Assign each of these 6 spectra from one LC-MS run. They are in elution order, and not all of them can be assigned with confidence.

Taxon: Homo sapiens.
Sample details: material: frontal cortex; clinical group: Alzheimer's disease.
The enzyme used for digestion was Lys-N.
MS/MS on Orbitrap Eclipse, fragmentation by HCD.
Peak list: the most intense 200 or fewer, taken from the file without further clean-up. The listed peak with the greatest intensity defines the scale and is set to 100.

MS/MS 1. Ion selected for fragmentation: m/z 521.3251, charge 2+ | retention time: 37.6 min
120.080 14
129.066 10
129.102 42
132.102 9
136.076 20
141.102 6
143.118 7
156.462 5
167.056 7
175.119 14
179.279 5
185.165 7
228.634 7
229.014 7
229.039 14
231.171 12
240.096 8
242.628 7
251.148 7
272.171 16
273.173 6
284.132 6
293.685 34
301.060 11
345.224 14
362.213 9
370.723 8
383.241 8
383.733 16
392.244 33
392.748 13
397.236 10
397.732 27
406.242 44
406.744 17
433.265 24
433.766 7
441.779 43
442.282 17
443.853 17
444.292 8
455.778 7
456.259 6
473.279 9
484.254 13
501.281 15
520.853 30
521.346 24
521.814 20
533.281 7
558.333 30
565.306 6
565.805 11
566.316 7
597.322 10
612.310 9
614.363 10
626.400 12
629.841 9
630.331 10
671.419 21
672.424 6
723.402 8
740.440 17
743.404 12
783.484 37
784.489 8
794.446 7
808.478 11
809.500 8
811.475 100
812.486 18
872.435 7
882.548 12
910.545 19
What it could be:
- KRLVENAVL (0.80)
Observed mass: 1040.636 Da
Peak identities: [(132.102, "y1 +L"), (231.171, "y2 +V"), (626.400, "b5"), (740.440, "b6 +N"), (370.723, "b6^2"), (811.475, "b7 +A"), (406.242, "b7^2"), (910.545, "b8 +V"), (455.778, "b8^2"), (362.213, "b6-NH3^2"), (794.446, "b7-NH3"), (397.236, "b7-H2O^2"), (397.732, "b7-NH3^2"), (783.484, "a7"), (882.548, "a8"), (406.744, "b7^2 iso1"), (784.489, "a7 iso1"), (812.486, "b7 iso1")]
Further peaks fit a co-eluting peptide: KRSELEEQQM(ox)HLNVGLR, 4+, precursor 521.52. Ions: y1 175.119, y3 345.224, y4 444.292, b4 501.281, y5 558.333, b5 614.363, y6 671.419, b6 743.404, y7 808.478

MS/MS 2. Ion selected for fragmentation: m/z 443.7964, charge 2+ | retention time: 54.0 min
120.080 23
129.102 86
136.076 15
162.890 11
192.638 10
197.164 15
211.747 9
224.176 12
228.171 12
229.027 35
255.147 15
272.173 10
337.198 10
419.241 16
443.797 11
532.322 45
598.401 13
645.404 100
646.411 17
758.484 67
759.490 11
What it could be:
- KLILFPR (0.99)
Mods: none | Error: -2.0 ppm | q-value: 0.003 | Observed mass: 885.578 Da | Order not shown by the fragments: P6-R7
Peak identities: [(272.173, "y2 +PR"), (419.241, "y3 +F"), (532.322, "y4 +L"), (645.404, "y5 +I"), (758.484, "y6 +L"), (255.147, "y2-NH3"), (224.176, "b2-H2O"), (598.401, "b5-NH3"), (443.797, "precursor^2"), (120.080, "imm(F)"), (646.411, "y5 iso1"), (759.490, "y6 iso1")]

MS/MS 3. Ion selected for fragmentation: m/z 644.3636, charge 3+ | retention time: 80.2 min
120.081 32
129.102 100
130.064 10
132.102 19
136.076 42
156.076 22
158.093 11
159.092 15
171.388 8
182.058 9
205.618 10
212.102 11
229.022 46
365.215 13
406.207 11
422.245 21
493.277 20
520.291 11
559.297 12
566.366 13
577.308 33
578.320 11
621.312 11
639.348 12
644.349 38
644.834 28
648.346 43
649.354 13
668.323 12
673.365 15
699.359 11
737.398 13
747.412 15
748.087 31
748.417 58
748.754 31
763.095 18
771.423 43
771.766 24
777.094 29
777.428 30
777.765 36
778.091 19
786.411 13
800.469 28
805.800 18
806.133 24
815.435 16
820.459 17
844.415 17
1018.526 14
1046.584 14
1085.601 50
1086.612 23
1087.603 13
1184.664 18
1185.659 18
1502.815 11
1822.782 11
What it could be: unassigned
Observed mass: 1930.069 Da

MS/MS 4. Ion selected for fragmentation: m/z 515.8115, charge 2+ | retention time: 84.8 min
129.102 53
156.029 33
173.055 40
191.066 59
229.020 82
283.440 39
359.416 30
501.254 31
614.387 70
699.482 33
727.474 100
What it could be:
- KLTLSALLDG (0.45)
- KLTLSALIDG (0.45)
Mass alone cannot separate the I and L versions.
Observed mass: 1029.608 Da
Peak identities (best match): [(191.066, "y2 +DG"), (614.387, "b6"), (727.474, "b7 +L"), (173.055, "y2-H2O")]

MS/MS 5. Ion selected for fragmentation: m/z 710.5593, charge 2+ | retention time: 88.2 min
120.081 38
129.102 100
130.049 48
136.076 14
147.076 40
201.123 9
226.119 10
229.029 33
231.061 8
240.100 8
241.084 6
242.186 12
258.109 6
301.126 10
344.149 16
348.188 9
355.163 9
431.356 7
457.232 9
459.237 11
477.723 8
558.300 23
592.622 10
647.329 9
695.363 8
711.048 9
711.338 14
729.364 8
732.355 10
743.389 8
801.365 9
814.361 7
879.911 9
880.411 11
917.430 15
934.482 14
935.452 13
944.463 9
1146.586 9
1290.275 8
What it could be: unknown
Observed mass: 1419.104 Da

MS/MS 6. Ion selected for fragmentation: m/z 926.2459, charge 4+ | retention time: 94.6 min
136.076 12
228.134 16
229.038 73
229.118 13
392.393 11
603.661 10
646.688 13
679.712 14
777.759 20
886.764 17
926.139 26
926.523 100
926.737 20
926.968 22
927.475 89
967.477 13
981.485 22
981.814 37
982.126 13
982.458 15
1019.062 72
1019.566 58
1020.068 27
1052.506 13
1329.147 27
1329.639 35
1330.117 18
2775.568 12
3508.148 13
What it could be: unidentified
Observed mass: 3700.954 Da